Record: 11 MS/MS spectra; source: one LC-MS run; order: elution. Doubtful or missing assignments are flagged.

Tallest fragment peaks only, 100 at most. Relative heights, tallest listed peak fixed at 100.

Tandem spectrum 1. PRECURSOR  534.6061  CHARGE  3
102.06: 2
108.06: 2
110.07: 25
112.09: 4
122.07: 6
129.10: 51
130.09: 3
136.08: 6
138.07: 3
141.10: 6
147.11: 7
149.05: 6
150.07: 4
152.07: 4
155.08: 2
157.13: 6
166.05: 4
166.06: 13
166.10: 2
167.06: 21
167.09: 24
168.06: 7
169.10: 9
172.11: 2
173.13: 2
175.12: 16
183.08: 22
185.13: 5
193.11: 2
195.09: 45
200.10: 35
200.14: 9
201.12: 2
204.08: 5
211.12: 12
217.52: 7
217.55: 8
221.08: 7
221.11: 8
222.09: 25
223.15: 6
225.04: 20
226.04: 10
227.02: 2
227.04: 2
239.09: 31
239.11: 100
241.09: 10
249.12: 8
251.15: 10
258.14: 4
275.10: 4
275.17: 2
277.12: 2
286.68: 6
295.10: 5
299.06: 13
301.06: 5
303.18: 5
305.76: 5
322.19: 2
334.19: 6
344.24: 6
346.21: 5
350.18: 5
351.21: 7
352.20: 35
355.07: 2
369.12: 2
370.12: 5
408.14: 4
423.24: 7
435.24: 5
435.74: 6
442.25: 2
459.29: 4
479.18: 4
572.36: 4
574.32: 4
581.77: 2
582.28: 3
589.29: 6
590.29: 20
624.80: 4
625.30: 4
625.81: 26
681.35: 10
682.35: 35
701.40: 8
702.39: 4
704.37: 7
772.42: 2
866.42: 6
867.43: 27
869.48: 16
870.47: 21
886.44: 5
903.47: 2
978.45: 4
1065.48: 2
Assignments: y1 (175.12) | y2 (303.18) | y4 (572.36) | y4^2+ (286.68) | y5 (701.40) | y5^2+ (351.21) | y7 (903.47) | y9^2+ (590.29) | y10^2+ (625.81) | y11^2+ (682.35) | b2 (239.11) | b3 (352.20) | b4 (423.24) | y3-NH3 (442.25) | y7-NH3 (886.44) | y9-NH3^2+ (581.77) | b2-H2O (221.11) | b3-H2O (334.19) | a2 (211.12) | HLA internal (322.19) | P[Oxidation]YSD internal (479.18) | immonium E (102.06) | immonium H (110.07) | immonium R-NH3 (112.09) | immonium Y (136.08)
Ranking:
1. THLAP[Oxidation]YSDELRQR 0.75

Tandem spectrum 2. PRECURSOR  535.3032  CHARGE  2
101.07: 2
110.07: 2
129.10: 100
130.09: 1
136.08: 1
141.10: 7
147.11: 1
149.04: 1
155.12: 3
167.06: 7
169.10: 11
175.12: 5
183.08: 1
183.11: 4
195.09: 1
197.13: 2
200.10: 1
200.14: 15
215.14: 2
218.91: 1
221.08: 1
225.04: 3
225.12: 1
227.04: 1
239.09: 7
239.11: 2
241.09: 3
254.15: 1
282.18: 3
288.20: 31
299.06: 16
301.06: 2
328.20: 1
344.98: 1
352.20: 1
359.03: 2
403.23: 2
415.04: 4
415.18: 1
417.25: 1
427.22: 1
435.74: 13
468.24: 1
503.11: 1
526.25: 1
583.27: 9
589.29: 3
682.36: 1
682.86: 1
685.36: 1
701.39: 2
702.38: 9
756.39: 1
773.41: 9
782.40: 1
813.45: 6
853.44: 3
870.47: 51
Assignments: y1 (175.12) | y2 (288.20) | y3 (403.23) | y4 (589.29) | y5 (702.38) | y6 (773.41) | y7 (870.47) | y7^2+ (435.74) | b2 (200.14) | b7 (782.40) | y5-NH3 (685.36) | y6-NH3 (756.39) | y7-NH3 (853.44) | y7-NH3^2+ (427.22) | b2-NH3 (183.11) | PA-CO internal (141.10) | PA internal (169.10) | PAL internal (282.18) | LE[Carbamidomethyl]D internal (415.18) | PALE[Carbamidomethyl] internal (468.24) | PALE[Carbamidomethyl]D internal (583.27)
Ranking:
1. AKPALE[Carbamidomethyl]DLR 0.70

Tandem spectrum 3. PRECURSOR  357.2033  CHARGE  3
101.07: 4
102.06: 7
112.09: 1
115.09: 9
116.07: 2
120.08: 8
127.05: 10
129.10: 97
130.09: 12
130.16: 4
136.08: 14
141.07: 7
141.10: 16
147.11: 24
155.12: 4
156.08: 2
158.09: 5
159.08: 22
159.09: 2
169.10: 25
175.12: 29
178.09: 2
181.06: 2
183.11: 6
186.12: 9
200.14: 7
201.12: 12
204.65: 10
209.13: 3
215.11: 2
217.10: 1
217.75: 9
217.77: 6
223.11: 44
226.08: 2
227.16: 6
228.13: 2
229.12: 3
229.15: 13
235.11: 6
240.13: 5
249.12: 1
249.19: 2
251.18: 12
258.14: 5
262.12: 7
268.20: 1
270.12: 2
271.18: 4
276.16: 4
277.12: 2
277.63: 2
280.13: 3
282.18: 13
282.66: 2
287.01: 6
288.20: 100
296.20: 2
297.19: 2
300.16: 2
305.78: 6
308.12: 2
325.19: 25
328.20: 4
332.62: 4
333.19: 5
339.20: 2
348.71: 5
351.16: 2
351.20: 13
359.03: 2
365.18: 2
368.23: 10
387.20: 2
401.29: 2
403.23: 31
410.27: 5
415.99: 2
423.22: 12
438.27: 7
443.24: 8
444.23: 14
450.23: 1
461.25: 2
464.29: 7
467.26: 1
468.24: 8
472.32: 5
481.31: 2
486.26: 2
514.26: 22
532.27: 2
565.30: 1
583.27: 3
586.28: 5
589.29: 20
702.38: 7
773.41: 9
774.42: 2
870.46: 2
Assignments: y1 (175.12) | y2 (288.20) | y3 (403.23) | y4 (589.29) | y5 (702.38) | y6 (773.41) | y7 (870.46) | b2 (200.14) | b3 (297.19) | b4 (368.23) | b5 (481.31) | y1-NH3 (158.09) | y2-NH3 (271.18) | b2-NH3 (183.11) | b5-NH3 (464.29) | b6-H2O^2+ (325.19) | precursor-H2O^3+ (351.20) | PAL internal (282.18) | KPAL internal (410.27) | PALE[Carbamidomethyl] internal (468.24) | PALE[Carbamidomethyl]D internal (583.27) | immonium R-NH3 (112.09)
Ranking:
1. AKPALE[Carbamidomethyl]DLR 0.75

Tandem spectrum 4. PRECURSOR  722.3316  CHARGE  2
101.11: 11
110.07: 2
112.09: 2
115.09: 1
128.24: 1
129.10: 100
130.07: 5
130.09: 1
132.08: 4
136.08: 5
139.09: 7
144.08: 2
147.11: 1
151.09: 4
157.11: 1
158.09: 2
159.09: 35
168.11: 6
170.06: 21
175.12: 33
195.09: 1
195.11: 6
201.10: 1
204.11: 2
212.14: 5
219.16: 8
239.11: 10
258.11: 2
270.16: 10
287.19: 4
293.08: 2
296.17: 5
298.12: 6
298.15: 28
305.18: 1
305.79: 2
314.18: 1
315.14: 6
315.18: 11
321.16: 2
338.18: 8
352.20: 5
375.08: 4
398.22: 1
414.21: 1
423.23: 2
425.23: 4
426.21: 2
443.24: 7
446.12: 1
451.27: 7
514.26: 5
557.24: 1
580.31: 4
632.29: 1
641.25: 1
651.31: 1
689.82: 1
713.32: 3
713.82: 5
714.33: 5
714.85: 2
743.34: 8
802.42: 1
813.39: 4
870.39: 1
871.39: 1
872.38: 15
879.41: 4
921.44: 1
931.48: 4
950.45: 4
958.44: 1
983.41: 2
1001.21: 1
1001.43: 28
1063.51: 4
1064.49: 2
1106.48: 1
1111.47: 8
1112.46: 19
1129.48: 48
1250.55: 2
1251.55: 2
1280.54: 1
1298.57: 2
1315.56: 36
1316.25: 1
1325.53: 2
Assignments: y1 (175.12) | y2 (338.18) | y3 (451.27) | y4 (580.31) | y5 (743.34) | y6 (872.38) | y7 (1001.43) | y8 (1129.48) | y9 (1315.56) | b2 (315.18) | b3 (443.24) | b8 (1106.48) | y1-H2O (157.11) | y1-NH3 (158.09) | y2-NH3 (321.16) | y8-H2O (1111.47) | y8-NH3 (1112.46) | b2-NH3 (298.15) | b3-H2O (425.23) | b3-NH3 (426.21) | a1 (101.11) | a2 (287.19) | precursor-NH3^2+ (713.82) | QE internal (258.11) | EM[Dioxidation] internal (293.08) | WQ internal (315.14) | immonium R-NH3 (112.09) | immonium Y (136.08) | immonium W (159.09)
Ranking:
1. KWQEEM[Dioxidation]ELYR 0.90
Modified residues: dioxidation on M6; Error: -0.9 ppm; Protein: Apolipoprotein A-I (APOA1, P02647); Residues whose order the peaks leave open: none

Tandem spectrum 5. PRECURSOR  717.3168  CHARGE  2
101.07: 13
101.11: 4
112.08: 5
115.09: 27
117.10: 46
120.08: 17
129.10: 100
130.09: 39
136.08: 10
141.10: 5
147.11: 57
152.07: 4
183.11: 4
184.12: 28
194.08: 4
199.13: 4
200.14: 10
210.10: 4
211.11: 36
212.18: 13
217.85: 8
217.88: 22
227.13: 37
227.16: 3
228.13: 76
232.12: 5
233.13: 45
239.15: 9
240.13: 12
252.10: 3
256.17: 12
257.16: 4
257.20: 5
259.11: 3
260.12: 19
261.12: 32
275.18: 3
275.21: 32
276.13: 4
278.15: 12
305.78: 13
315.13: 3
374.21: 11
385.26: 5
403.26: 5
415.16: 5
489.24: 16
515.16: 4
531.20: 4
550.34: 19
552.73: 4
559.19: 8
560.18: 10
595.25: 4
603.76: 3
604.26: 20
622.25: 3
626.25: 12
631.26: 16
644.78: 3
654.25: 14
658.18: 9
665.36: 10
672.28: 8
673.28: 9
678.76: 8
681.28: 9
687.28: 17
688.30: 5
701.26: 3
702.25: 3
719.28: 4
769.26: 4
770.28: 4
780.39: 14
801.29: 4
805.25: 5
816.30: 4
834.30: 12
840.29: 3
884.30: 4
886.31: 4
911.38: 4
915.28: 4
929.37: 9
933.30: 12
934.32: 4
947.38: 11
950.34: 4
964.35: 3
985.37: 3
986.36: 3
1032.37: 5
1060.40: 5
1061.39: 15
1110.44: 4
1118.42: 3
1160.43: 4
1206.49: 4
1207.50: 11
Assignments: no ion series assigned
Ranking: unknown

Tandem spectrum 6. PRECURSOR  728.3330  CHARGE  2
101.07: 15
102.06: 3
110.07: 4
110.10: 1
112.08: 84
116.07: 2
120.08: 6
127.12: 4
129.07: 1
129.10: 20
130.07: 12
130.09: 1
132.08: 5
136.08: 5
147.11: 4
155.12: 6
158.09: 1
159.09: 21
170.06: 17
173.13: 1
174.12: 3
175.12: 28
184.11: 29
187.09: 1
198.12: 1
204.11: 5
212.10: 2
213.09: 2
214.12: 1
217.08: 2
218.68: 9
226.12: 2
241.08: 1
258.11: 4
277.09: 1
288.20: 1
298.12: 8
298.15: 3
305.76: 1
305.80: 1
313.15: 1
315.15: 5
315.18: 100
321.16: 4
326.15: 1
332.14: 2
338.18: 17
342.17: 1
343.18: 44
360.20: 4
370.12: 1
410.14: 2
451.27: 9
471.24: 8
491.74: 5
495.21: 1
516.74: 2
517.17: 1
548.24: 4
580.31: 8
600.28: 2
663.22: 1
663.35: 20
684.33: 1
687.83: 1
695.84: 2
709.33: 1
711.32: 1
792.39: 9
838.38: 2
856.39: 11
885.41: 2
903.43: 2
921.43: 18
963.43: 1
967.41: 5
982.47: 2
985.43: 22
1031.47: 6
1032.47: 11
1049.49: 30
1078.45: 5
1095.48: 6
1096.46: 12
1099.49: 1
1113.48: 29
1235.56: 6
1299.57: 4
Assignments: y1 (175.12) | y2 (338.18) | y3 (451.27) | y4 (580.31) | y6 (856.39) | y7 (985.43) | y8 (1113.48) | y9 (1299.57) | b2 (343.18) | b3 (471.24) | b4 (600.28) | y1-NH3 (158.09) | y2-NH3 (321.16) | y5-CH4SO (663.35) | y5-H2O (709.33) | y6-CH4SO (792.39) | y6-H2O (838.38) | y7-CH4SO (921.43) | y7-H2O (967.41) | y8-CH4SO (1049.49) | y8-H2O (1095.48) | y8-NH3 (1096.46) | y8-H2O^2+ (548.24) | y9-CH4SO (1235.56) | b2-NH3 (326.15) | b5-H2O (711.32) | a1 (129.10) | a2 (315.18) | QE internal (258.11) | EM[Oxidation] internal (277.09) | WQ internal (315.15) | immonium Q (101.07) | immonium E (102.06) | immonium Y (136.08) | immonium W (159.09)
Ranking:
1. K[Formyl]WQEEM[Oxidation]ELYR 0.90
Modified residues: formylation on K1 and oxidation on M6; Error: +1.0 ppm; Protein: Apolipoprotein A-I (APOA1, P02647); Residues whose order the peaks leave open: E5-M6

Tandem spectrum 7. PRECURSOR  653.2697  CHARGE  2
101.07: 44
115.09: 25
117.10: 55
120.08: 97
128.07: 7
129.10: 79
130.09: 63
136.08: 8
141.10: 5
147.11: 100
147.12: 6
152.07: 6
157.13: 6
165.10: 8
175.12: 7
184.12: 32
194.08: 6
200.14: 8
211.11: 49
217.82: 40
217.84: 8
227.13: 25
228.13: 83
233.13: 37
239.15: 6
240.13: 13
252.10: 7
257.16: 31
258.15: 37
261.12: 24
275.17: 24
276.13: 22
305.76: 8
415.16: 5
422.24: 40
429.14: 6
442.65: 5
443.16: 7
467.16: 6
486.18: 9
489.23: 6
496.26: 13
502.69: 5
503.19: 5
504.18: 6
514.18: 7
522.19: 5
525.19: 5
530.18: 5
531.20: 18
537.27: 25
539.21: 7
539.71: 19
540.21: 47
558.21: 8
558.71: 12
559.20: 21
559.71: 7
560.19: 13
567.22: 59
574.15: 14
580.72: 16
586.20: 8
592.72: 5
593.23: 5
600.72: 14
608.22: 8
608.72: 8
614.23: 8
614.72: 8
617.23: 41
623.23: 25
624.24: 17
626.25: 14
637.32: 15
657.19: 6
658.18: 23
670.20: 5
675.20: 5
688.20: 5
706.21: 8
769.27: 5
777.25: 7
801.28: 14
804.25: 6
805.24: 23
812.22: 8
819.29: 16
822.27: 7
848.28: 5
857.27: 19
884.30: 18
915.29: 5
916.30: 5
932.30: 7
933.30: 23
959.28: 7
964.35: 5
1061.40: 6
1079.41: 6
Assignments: y1 (147.11) | y2 (275.17) | y3 (422.24) | y4 (537.27) | y8^2+ (539.71) | b2 (228.13) | b6 (769.27) | b7 (884.30) | y1-H2O (129.10) | y1-NH3 (130.09) | y2-H2O (257.16) | y2-NH3 (258.15) | y8-NH3 (1061.40) | y8-NH3^2+ (531.20) | b2-NH3 (211.11) | a2 (200.14) | immonium Q (101.07) | immonium F (120.08) | immonium Y (136.08)
Ranking:
1. VQPYLDDFQK with an iron(III) ion in place of three protons (+52.911 Da) (unlocalised) 0.90
Protein: Apolipoprotein A-I (APOA1, P02647)

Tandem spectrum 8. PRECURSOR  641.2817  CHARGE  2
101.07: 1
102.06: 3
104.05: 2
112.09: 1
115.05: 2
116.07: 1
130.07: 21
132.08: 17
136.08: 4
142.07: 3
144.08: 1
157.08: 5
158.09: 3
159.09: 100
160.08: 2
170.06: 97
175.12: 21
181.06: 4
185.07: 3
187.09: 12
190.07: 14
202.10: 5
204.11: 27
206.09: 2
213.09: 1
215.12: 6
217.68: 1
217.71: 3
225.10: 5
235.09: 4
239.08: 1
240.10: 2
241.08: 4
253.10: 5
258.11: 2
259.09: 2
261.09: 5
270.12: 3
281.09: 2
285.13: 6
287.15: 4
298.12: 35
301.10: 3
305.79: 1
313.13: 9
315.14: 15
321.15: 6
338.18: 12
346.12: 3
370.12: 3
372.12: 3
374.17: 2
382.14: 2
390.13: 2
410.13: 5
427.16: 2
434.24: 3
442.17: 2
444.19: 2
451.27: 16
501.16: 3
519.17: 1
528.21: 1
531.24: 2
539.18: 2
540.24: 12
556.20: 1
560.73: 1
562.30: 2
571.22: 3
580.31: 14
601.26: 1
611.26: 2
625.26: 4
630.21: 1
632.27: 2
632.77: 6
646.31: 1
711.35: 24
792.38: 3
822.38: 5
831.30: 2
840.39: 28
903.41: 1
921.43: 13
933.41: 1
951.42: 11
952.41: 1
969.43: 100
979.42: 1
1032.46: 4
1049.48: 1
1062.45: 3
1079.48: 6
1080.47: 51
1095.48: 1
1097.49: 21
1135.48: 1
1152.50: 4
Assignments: y1 (175.12) | y2 (338.18) | y3 (451.27) | y4 (580.31) | y5 (711.35) | y6 (822.38) | y7 (951.42) | y8 (1079.48) | y8^2+ (540.24) | b4 (571.22) | b6 (831.30) | y1-NH3 (158.09) | y2-NH3 (321.15) | y3-NH3 (434.24) | y4-H2O (562.30) | y7-H2O (933.41) | y8-NH3 (1062.45) | y8-H2O^2+ (531.24) | b2-H2O (313.13) | b3-H2O (442.17) | precursor-NH3^2+ (632.77) | EE[Dehydrated]M internal (372.12) | MEL internal (374.17) | EE[Dehydrated]ME internal (501.16) | immonium Q (101.07) | immonium E (102.06) | immonium M (104.05) | immonium R-NH3 (112.09) | immonium Y (136.08) | immonium W (159.09)
Ranking:
1. W[Oxidation]QEE[Dehydrated]MELYR 0.90
Modified residues: oxidation on W1 and dehydration on E4; Error: -0.6 ppm; Protein: Apolipoprotein A-I (APOA1, P02647); Residues whose order the peaks leave open: none

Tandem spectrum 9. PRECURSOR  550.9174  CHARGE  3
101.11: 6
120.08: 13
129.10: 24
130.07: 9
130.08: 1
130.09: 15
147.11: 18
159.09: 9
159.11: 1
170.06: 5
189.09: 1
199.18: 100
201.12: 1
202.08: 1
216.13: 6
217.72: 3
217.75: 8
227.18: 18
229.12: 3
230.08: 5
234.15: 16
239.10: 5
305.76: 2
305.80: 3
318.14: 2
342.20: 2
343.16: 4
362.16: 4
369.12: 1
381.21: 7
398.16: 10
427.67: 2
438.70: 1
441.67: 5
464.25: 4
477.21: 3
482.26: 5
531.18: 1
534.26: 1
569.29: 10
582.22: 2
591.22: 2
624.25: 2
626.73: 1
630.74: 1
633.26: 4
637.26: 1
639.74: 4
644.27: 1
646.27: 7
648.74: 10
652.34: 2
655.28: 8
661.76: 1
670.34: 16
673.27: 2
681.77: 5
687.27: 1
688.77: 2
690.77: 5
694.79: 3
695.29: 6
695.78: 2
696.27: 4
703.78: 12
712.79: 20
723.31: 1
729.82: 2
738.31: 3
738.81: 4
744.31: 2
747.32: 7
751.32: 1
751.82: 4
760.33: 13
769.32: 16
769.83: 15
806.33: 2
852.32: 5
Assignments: y1 (147.11) | y2 (234.15) | y3 (381.21) | y4 (482.26) | y5 (569.29) | y6 (670.34) | y11^2+ (655.28) | y12^2+ (712.79) | b2 (227.18) | b3 (342.20) | y1-H2O (129.10) | y1-NH3 (130.09) | y2-H2O (216.13) | y4-H2O (464.25) | y6-H2O (652.34) | y11-H2O^2+ (646.27) | y12-H2O^2+ (703.78) | y13-H2O^2+ (760.33) | a2 (199.18) | TS internal (189.09) | VT internal (201.12) | DN-CO internal (202.08) | LD internal (229.12) | DN internal (230.08) | LDN internal (343.16) | immonium K (101.11) | immonium F (120.08) | immonium W (159.09)
Ranking:
1. LLDNWDSVTSTFSK with a potassium ion in place of a proton (+37.956 Da) (unlocalised) 0.90
Protein: Apolipoprotein A-I (APOA1, P02647)

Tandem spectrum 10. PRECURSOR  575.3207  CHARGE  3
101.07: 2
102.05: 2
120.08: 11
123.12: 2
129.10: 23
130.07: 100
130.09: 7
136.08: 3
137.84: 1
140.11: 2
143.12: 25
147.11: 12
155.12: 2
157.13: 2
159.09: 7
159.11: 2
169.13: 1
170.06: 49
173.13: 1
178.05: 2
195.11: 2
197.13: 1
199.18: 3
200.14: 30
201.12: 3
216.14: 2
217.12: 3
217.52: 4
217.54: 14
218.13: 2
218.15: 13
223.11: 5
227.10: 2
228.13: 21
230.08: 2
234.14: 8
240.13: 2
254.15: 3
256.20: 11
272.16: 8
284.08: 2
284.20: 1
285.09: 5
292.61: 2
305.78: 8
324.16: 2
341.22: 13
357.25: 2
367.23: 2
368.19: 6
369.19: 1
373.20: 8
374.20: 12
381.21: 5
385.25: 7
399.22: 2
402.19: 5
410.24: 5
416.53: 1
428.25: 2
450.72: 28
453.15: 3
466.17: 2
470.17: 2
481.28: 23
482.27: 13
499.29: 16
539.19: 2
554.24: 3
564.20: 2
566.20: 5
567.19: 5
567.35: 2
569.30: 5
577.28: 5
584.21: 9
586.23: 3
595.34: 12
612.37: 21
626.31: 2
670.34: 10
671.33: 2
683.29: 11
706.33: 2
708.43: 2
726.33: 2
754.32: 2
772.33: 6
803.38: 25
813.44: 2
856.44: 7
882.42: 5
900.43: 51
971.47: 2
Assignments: y1 (147.11) | y2 (218.15) | y5 (577.28) | y6 (706.33) | y7 (803.38) | y7^2+ (402.19) | y8 (900.43) | y8^2+ (450.72) | b2 (228.13) | b3 (341.22) | b4 (428.25) | b5 (499.29) | b6 (612.37) | y1-H2O (129.10) | y1-NH3 (130.09) | y2-NH3 (201.12) | y8-H2O (882.42) | b4-H2O (410.24) | b5-H2O (481.28) | a2 (200.14) | ISA-H2O internal (254.15) | ISA internal (272.16) | PPE internal (324.16) | IISA internal (385.25) | PPETE internal (554.24) | PPETEE internal (683.29) | immonium E (102.05)
Ranking:
1. [Carbamidomethyl]-GIISALLVPPETEEAK 0.75

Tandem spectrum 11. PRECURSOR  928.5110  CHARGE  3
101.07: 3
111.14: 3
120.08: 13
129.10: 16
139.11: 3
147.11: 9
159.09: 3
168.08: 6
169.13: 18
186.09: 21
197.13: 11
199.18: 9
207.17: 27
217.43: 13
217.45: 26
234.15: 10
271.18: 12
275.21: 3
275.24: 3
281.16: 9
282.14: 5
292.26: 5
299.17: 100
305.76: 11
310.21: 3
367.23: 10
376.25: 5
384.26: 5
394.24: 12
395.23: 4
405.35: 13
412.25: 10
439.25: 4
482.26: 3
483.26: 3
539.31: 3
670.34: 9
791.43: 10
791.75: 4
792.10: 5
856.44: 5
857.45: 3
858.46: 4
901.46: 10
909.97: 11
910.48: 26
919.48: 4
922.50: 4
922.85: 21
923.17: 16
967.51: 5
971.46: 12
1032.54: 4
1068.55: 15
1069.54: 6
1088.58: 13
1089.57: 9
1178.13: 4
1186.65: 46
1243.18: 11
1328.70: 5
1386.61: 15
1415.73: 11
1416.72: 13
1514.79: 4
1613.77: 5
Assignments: y1 (147.11) | y2 (275.21) | y3 (376.25) | y4 (539.31) | y7 (910.48) | y9 (1068.55) | y11 (1328.70) | y12 (1415.73) | y13 (1514.79) | y16^2+ (967.51) | y18^2+ (1088.58) | y20^2+ (1186.65) | y21^2+ (1243.18) | b2 (186.09) | b3 (299.17) | b4 (412.25) | y1-H2O (129.10) | y8-H2O^2+ (482.26) | y20-NH3^2+ (1178.13) | b2-H2O (168.08) | b3-H2O (281.16) | b3-NH3 (282.14) | b4-H2O (394.24) | b4-NH3 (395.23) | a1 (101.07) | a3 (271.18) | a4 (384.26) | precursor-H2O^3+ (922.50) | precursor-NH3^3+ (922.85) | PV-CO internal (169.13) | PV internal (197.13) | LPV internal (310.21) | PVLE internal (439.25) | immonium F (120.08) | y12 iso1 (1416.72)
Ranking:
1. QGLLPVLESFK[Carbamidomethyl]VSFLSALEEYTKK 0.65

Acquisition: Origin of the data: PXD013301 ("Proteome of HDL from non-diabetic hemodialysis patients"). Source species: Homo sapiens. The study characterises the protein composition of HDL particles isolated from plasma of non-diabetic hemodialysis patients and compares it with HDL from healthy potential kidney donors. Label-free quantification identifies HDL proteins that are more or less abundant in hemodialysis patients. Recorded for this sample: material: HDL from plasma; clinical group: healthy control (potential kidney donor). Proteins were proteolysed with trypsin. The mass spectrometer used for acquisition was Q Exactive.